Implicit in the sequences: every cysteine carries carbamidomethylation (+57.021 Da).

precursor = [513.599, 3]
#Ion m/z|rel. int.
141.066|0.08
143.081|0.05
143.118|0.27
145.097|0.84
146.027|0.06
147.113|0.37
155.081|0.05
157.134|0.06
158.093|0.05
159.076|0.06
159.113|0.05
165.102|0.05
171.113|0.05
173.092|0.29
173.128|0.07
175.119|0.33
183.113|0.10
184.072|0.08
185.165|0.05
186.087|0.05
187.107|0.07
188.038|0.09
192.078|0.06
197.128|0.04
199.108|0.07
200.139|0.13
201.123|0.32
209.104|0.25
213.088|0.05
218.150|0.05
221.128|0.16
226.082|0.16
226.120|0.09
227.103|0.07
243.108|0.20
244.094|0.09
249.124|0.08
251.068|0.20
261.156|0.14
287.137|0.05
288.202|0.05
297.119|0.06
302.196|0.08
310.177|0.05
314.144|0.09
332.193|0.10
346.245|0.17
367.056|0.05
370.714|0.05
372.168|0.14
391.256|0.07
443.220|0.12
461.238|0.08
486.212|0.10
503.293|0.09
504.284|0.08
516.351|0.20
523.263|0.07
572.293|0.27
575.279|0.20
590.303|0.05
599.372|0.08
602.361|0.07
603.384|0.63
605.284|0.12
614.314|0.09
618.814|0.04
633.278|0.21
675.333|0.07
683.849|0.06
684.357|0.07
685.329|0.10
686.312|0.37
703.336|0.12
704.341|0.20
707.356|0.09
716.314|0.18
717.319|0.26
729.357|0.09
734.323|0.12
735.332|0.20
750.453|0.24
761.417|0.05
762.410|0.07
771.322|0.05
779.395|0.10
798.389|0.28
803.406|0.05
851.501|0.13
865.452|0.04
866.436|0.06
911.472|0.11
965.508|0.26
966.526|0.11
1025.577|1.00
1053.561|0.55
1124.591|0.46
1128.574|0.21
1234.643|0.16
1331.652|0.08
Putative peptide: TANQASDTFSGIGK(+14.02)K
Probability: 80%
Other contenders: TANQASDTFSGIGKK(+14.02) (5%)
From protein: Adipogenesis regulatory factor (ADIRF, Q15847); Protein positions: 57-71; Organism: Homo sapiens; Measured neutral mass: 1537.775 Da
Annotation (top candidate): {"a2": 145.097, "y6": 603.384, "y10": 1053.561, "y11": 1124.591, "y1": 147.113, "b2": 173.092, "y7": 750.453, "y5": 516.351, "y3": 346.245, "y12-H2O": 1234.643, "y8": 851.501, "y9": 966.526, "internal-ANQ": 314.144, "y6++": 302.196, "y13-NH3++": 675.333, "y13++ M+1": 684.357, "y13++": 683.849, "b3": 287.137, "b8-H2O": 771.322, "b2-H2O": 155.081}

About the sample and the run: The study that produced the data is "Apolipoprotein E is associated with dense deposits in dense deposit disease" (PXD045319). The biological source of the sample is Homo sapiens. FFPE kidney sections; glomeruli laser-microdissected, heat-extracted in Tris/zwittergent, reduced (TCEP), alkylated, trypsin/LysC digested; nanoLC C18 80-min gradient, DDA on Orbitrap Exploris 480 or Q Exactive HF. Sample details: material: laser-microdissected glomeruli (FFPE kidney biopsy); clinical group: C3 glomerulonephritis. Digestion: trypsin.